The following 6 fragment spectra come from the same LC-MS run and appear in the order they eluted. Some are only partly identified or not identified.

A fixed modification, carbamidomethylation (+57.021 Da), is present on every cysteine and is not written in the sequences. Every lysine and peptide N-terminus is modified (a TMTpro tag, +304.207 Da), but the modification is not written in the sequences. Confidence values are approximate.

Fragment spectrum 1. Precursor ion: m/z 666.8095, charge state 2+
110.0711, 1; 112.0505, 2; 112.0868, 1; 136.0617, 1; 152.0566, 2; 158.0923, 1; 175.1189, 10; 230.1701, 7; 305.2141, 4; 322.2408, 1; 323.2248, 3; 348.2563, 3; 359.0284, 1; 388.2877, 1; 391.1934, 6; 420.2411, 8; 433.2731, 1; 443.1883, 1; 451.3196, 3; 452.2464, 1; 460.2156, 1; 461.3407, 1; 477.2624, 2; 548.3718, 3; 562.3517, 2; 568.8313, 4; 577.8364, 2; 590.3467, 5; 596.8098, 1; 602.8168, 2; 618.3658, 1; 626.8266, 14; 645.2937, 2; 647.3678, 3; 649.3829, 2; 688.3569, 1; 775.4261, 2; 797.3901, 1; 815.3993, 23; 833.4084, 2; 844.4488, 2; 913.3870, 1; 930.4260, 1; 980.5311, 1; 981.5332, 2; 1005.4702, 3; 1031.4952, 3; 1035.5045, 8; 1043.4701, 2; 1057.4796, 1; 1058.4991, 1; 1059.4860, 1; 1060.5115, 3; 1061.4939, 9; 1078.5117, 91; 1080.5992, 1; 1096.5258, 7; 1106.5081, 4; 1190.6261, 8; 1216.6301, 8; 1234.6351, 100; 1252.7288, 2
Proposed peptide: DGLGQS[Phospho]SER, probability 0.98
Formula: C44[13C]7H87N14[15N]2O23P; Source protein: Leucine-rich repeat flightless-interacting protein 1 (Lrrfip1, Q3UZ39); Organism: Mus musculus; Residues the ladder does not order: S7-E8
Peaks accounted for:
- 175.1189: y1
- 391.1934: y3
- 420.2411: b1
- 477.2624: b2
- 590.3467: b3
- 647.3678: b4
- 775.4261: b5
- 158.0923: y1-NH3
- 460.2156: y4-H3PO4
- 645.2937: y6-H3PO4
- 815.3993: y8-H3PO4
- 844.4488: b6-H3PO4
- 562.3517: a3
- 112.0868: imm. R-NH3
- 305.2141: whole tag

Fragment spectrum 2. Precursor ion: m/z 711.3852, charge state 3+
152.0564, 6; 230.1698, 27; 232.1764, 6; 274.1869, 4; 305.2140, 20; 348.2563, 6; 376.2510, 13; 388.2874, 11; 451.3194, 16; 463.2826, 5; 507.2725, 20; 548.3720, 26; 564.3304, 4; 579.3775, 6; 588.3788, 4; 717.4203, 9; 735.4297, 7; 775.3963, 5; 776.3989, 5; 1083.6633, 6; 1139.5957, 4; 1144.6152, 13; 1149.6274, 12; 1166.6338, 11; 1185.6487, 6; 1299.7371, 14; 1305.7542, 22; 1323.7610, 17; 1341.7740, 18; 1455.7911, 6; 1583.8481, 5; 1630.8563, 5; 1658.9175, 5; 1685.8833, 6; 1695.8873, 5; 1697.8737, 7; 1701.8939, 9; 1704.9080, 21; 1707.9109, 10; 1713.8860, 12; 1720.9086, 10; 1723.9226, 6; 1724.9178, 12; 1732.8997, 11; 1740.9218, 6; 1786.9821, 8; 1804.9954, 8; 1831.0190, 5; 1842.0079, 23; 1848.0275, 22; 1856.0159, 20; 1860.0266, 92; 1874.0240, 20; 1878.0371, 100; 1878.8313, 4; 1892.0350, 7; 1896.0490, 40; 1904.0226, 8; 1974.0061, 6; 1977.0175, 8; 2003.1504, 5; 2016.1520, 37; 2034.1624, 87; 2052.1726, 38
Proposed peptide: ASTSKSESS[Phospho]QK, probability 0.55; else ASTSKSES[Phospho]SQK, probability 0.35
Source protein: Small ribosomal subunit protein eS6 (Rps6, P62754); Organism: Mus musculus
Peaks accounted for, taking the likeliest candidate:
- 451.3194: y1
- 579.3775: y2
- 376.2510: b1
- 463.2826: b2
- 564.3304: b3
- 1083.6633: b5
- 1299.7371: b7
- 735.4297: y4-H3PO4
- 776.3989: y8-NH3^2
- 1658.9175: y10-H3PO4
- 1455.7911: b9-H3PO4
- 1583.8481: b10-H3PO4
- 348.2563: a1
- 305.2140: whole tag

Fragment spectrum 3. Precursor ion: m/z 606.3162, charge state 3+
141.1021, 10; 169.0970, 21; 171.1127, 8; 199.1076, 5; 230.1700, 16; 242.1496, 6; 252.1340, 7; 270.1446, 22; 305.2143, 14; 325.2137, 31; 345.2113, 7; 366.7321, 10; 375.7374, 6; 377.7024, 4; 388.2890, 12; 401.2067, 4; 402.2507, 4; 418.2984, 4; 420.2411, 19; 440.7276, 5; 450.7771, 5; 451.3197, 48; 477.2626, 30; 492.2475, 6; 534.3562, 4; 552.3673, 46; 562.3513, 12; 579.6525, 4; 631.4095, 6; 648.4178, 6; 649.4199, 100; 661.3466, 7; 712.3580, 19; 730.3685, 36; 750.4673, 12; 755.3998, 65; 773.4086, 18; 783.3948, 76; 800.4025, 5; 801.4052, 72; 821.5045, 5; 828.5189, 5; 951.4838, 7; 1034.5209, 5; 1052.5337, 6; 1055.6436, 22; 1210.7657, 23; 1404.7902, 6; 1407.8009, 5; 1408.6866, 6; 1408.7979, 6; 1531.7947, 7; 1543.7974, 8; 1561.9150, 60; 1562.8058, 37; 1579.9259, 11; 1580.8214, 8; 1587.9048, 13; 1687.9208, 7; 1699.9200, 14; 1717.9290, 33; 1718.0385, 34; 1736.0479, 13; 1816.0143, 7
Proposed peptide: DGPSS[Phospho]APATPTK, probability 0.95
Formula: C63[13C]14H128N15[15N]4O28P; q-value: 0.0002; Source protein: Deubiquitinating protein VCPIP1 (Vcpip1, Q8CDG3); Organism: Mus musculus; Residues the ladder does not order: P3-S4, S5-P7
Peaks accounted for:
- 451.3197: y1
- 552.3673: y2
- 649.4199: y3
- 325.2137: y3^2
- 750.4673: y4
- 375.7374: y4^2
- 821.5045: y5
- 420.2411: b1
- 477.2626: b2
- 661.3466: b4
- 534.3562: y2-H2O
- 631.4095: y3-H2O
- 366.7321: y4-H2O^2
- 402.2507: y5-H2O^2
- 450.7771: y6-H2O^2
- 730.3685: b5-H3PO4
- 801.4052: b6-H3PO4
- 252.1340: int. PAT-H2O
- 270.1446: int. PAT
- 305.2143: whole tag

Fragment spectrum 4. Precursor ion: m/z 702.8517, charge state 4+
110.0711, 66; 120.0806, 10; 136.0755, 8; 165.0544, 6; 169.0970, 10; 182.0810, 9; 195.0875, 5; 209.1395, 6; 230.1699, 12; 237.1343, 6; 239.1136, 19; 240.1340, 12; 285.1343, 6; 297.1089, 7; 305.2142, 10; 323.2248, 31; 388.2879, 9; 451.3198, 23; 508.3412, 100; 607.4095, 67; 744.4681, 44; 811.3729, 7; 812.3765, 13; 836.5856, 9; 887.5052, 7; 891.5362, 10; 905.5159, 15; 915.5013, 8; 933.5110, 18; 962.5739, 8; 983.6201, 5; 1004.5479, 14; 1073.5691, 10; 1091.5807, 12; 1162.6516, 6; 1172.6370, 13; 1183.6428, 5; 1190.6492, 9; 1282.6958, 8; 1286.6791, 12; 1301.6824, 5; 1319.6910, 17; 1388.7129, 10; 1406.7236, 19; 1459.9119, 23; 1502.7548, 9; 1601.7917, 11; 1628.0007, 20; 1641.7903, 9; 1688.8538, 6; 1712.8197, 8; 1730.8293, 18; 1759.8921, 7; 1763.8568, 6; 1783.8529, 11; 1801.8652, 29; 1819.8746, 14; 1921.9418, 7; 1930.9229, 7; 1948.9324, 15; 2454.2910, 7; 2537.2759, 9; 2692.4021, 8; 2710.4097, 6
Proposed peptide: HTFSGVASVESSS[Phospho]GEAFHVGK, probability 0.60; else HTFSGVASVESS[Phospho]SGEAFHVGK, probability 0.30; else HTFSGVASVES[Phospho]SSGEAFHVGK, probability 0.05
Source protein: Alpha-2-HS-glycoprotein (AHSG, P12763); Organism: Bos taurus
Peaks accounted for, taking the likeliest candidate:
- 451.3198: y1
- 508.3412: y2
- 607.4095: y3
- 744.4681: y4
- 891.5362: y5
- 962.5739: y6
- 933.5110: b6
- 1004.5479: b7
- 1091.5807: b8
- 1190.6492: b9
- 1319.6910: b10
- 1406.7236: b11
- 915.5013: b6-H2O
- 1073.5691: b8-H2O
- 1172.6370: b9-H2O
- 1301.6824: b10-H2O
- 1388.7129: b11-H2O
- 1819.8746: b16-H3PO4
- 905.5159: a6
- 1162.6516: a9
- 209.1395: int. HV-CO
- 237.1343: int. HV
- 285.1343: int. FH
- 110.0711: imm. H
- 120.0806: imm. F
- 305.2142: whole tag

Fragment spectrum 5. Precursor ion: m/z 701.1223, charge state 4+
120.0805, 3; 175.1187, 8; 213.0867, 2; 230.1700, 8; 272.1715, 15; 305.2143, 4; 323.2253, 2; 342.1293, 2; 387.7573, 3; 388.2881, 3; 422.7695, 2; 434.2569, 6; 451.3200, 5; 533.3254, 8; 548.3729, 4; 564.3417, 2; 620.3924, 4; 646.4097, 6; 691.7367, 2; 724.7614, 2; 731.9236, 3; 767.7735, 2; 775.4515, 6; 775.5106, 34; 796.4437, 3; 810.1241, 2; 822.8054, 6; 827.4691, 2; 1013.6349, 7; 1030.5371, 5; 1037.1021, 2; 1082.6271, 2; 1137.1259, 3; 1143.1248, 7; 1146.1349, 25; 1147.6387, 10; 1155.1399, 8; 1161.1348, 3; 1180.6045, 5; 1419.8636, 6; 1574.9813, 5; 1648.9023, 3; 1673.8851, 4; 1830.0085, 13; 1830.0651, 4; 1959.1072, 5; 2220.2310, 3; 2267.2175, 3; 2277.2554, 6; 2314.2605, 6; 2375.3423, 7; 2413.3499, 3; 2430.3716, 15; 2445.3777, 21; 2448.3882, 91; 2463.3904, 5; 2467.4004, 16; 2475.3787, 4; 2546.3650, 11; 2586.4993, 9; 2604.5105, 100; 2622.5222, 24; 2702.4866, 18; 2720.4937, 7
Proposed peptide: EVIEAS[Phospho]DKEGLS[Phospho]PAKR, probability 0.90
Formula: C97[13C]21H202N24[15N]6O42P2; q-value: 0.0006; Residues the ladder does not order: A5-S12, P13-K15
Peaks accounted for:
- 175.1187: y1
- 775.5106: y4
- 434.2569: b1
- 533.3254: b2
- 646.4097: b3
- 775.4515: b4
- 422.7695: y5-H3PO4^2
- 1030.5371: b7-H3PO4
- 731.9236: b8-H3PO4^2
- 796.4437: b9-H3PO4^2
- 1648.9023: b10-H3PO4
- 305.2143: whole tag

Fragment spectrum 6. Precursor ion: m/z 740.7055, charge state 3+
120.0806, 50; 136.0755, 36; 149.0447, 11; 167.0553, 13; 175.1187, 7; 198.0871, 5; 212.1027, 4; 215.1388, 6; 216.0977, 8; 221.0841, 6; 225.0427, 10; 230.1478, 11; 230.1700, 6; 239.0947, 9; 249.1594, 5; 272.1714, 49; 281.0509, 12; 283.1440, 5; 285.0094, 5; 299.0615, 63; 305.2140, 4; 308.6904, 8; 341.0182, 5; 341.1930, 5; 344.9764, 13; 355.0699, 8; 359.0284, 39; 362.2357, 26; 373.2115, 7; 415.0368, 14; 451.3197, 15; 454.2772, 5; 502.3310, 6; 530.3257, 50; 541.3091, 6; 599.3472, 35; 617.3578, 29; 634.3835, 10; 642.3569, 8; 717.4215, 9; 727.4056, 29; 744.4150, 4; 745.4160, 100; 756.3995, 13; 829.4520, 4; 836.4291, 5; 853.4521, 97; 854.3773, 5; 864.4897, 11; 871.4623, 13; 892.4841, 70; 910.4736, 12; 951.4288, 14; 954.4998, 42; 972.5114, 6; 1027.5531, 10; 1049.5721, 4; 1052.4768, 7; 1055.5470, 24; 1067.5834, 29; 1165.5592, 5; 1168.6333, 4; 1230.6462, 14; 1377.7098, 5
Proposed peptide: GPASQFYITPNTSLS[Phospho]PR, probability 0.98
Formula: C90[13C]7H152N23[15N]2O32P; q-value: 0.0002; Source protein: YLP motif-containing protein 1 (Ylpm1, D3YWX2); Organism: Mus musculus; Residues the ladder does not order: P2-A3, N11-S15
Peaks accounted for:
- 175.1187: y1
- 272.1714: y2
- 854.3773: y7
- 951.4288: y8
- 1052.4768: y9
- 1165.5592: y10
- 362.2357: b1
- 530.3257: b3
- 617.3578: b4
- 745.4160: b5
- 892.4841: b6
- 1055.5470: b7
- 1168.6333: b8
- 341.1930: y3-H3PO4
- 454.2772: y4-H3PO4
- 541.3091: y5-H3PO4
- 642.3569: y6-H3PO4
- 756.3995: y7-H3PO4
- 853.4521: y8-H3PO4
- 954.4998: y9-H3PO4
- 1067.5834: y10-H3PO4
- 1230.6462: y11-H3PO4
- 1377.7098: y12-H3PO4
- 599.3472: b4-H2O
- 727.4056: b5-H2O
- 502.3310: a3
- 717.4215: a5
- 864.4897: a6
- 1027.5531: a7
- 198.0871: int. SQ-H2O
- 212.1027: int. PN
- 215.1388: int. IT
- 216.0977: int. SQ
- 120.0806: imm. F
- 136.0755: imm. Y
- 305.2140: whole tag

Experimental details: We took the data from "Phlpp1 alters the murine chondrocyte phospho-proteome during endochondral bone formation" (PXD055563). Sample origin: Mus musculus. Recorded for this sample: material: chondrocytes; extract: phosphopeptide enriched (Fe-NTA); fraction: 04. Proteins were cut into peptides with trypsin. Source instrument: Orbitrap Fusion Lumos.